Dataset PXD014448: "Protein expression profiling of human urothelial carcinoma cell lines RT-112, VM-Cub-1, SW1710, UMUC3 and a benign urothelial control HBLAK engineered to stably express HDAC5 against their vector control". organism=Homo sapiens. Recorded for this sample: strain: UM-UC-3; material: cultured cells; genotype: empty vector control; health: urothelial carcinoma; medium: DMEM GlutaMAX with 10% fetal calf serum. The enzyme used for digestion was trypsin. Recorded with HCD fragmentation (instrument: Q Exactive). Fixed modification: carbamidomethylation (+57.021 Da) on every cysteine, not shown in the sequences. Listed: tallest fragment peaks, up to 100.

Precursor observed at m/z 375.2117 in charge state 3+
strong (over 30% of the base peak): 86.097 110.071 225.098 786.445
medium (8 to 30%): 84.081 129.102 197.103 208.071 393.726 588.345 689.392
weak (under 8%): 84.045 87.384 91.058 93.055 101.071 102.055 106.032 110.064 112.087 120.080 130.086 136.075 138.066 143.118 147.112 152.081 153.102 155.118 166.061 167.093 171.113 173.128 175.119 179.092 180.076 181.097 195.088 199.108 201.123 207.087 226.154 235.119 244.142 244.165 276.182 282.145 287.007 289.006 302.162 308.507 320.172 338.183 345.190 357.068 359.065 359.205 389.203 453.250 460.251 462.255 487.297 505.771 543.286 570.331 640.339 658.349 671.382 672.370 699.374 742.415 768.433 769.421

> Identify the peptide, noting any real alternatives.
LSHPTTSRPK, near certain, 99%

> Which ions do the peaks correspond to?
[(84.081, "imm. K-NH3"), (86.097, "imm. L/I"), (110.071, "imm. H"), (112.087, "imm. R-NH3"), (129.102, "y1-H2O+"), (130.086, "y1-NH3+"), (147.112, "y1+"), (171.113, "internal-PT-CO"), (173.128, "a2+"), (181.097, "internal-PT-H2O"), (197.103, "internal-SH-CO"), (199.108, "internal-PT"), (201.123, "b2+"), (207.087, "internal-SH-H2O"), (225.098, "internal-SH"), (226.154, "y2-H2O+"), (235.119, "internal-HP"), (244.142, "internal-SR"), (244.165, "y2+"), (308.507, "y8+++"), (320.172, "b3-H2O+"), (338.183, "b3+"), (345.190, "internal-TSR"), (393.726, "y7++"), (453.250, "y8-H2O++"), (462.255, "y8++"), (487.297, "y4+"), (505.771, "y9++"), (543.286, "internal-PTTSR"), (570.331, "y5-H2O+"), (588.345, "y5+"), (640.339, "internal-PTTSRP"), (671.382, "y6-H2O+"), (672.370, "y6-NH3+"), (689.392, "y6+"), (768.433, "y7-H2O+"), (769.421, "y7-NH3+"), (786.445, "y7+")]